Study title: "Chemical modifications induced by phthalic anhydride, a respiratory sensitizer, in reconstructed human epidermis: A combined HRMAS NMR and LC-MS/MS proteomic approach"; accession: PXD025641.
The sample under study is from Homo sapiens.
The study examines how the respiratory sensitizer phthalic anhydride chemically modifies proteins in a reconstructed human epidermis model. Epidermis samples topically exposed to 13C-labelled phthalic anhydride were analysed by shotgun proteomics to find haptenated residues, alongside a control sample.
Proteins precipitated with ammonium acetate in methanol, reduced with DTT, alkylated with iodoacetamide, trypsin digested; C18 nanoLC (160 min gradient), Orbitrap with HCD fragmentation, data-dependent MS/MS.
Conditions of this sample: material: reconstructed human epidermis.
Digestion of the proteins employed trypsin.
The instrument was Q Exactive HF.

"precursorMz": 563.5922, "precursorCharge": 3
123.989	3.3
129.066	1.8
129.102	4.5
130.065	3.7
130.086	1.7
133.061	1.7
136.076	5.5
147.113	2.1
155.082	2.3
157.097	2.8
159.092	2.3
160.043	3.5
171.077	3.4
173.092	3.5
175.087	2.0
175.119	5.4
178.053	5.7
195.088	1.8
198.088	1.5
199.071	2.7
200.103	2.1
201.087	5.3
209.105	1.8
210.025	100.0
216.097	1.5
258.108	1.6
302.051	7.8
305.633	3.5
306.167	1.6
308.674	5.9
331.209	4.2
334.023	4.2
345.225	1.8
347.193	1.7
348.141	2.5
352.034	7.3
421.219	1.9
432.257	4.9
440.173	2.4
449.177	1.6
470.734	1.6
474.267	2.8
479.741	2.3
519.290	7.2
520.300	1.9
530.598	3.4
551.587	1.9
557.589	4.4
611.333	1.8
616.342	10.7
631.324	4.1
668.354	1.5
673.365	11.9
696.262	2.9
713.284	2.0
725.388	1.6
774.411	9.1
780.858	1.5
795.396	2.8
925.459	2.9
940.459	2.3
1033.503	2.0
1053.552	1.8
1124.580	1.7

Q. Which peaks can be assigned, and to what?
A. 175.12 = y1+, 331.21 = y3+, 432.26 = y4+, 519.29 = y5+, 616.34 = y6+, 308.67 = y6++, 673.37 = y7+, 774.41 = y8+, 1033.50 = y10+, 780.86 = y15++, 216.10 = b2+, 713.28 = b7+, 479.74 = y9-H2O++, 198.09 = b2-H2O+, 199.07 = b2-NH3+, 696.26 = b7-NH3+, 348.14 = b7-H2O++, 449.18 = b8-H2O++, 557.59 = precursor-H2O+++, 159.09 = Imm-W

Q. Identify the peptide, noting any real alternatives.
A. QSESSHGW(ox)TGPSTGVR - 90%

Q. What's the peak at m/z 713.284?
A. That's b7+ at m/z 713.284, in other words the first 7 residues (QSESSHG), charge 1+.

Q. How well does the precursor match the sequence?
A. Expected m/z 563.5923; deviation -0.2 ppm.

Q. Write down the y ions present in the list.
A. y1, y3, y4, y5, y6, y7, y8, y10 and y15.

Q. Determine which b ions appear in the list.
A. b2 and b7.